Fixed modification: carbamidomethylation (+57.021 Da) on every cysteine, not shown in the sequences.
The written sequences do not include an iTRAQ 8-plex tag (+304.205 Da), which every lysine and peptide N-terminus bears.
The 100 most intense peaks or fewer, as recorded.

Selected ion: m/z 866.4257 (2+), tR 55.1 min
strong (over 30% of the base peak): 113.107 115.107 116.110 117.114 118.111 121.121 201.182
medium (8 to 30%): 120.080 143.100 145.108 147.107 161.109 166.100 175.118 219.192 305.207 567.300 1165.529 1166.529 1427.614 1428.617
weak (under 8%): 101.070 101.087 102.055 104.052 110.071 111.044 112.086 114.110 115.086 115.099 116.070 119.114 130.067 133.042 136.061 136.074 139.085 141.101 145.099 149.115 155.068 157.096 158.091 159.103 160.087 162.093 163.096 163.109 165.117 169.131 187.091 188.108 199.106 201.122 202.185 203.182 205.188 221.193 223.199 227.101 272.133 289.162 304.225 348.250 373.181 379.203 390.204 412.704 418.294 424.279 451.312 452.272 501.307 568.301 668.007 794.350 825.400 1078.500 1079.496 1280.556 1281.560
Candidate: FDSGNLCMITGGR
Probability: 0.99
Other possibilities: none
Modifications: only the fixed ones | Formula: C65[13C]7H118N21[15N]O23S2 | Error: -1.1 ppm | Intensity explained: 66% | Cleavages seen: 8 of 12 | Protein match: Small ribosomal subunit protein eS4 (RpS4, P41042) | Location: 175-187 | Measured neutral mass: 1730.837 Da
Interpreted peaks:
reporter ion 117.11
reporter ion 116.11
reporter ion 113.11
reporter ion 115.11
reporter ion 118.11
reporter ion 121.12
y1 175.12
b2 567.30
y11 1165.53
y11 M+1 1166.53
intact tag 305.21
y12 1280.56
b1 452.27
y12 M+1 1281.56
reporter ion 114.11
b2 M+1 568.30
b5 825.40
y4 390.20
a1 424.28
y1-NH3 158.09
y10 1078.50
immonium R-NH3 112.09
immonium C(cam) 133.04
reporter ion 119.11
y10 M+1 1079.50
y4-NH3 373.18
y7 794.35
y3 289.16
immonium M 104.05
y3-NH3 272.13

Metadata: This sample is of Drosophila melanogaster origin. Proteolytic enzyme: trypsin. Fragmentation was carried out by HCD, with Q Exactive HF as the instrument.